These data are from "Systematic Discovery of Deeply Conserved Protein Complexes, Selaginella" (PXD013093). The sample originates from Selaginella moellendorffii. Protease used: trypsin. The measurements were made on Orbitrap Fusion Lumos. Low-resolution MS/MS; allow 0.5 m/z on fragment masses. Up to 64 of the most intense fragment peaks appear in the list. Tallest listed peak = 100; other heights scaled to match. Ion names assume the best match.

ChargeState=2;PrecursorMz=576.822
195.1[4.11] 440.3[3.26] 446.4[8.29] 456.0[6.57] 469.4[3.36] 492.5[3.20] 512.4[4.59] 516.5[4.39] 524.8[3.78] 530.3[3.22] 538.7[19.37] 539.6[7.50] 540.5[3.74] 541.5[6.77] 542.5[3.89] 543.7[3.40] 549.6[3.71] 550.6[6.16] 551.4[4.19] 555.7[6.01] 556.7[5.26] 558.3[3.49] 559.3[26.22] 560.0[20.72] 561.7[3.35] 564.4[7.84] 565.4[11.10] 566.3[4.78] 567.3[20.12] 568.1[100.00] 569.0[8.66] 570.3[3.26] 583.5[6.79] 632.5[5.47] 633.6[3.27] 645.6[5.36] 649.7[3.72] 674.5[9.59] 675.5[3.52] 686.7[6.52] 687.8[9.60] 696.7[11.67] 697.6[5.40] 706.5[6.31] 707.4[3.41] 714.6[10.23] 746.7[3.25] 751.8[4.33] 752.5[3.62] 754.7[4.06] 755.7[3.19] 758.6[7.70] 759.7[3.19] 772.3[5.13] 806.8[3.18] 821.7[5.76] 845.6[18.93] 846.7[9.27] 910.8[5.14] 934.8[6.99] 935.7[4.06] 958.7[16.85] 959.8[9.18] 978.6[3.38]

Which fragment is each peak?
516.5: y4; 645.6: y5; 758.6: y6; 845.6: y7; 958.7: y8; 195.1: b2; 978.6: b9; 568.1: precursor-H2O++; 759.7: y6 isotope; 846.7: y7 isotope; 959.8: y8 isotope

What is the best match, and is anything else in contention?
GHLSLEELVR
Match probability: 0.95
Close rivals: none close

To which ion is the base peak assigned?
The ion at m/z 568.1 is precursor-H2O++, corresponding to the whole peptide after loss of water.

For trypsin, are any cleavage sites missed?
It has none.

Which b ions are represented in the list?
b2 and b9.

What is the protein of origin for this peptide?
NADP-dependent oxidoreductase domain-containing protein (SELMODRAFT_105734, D8S0I0), residues 220 to 229; the same sequence is also encoded elsewhere (other genes: 1).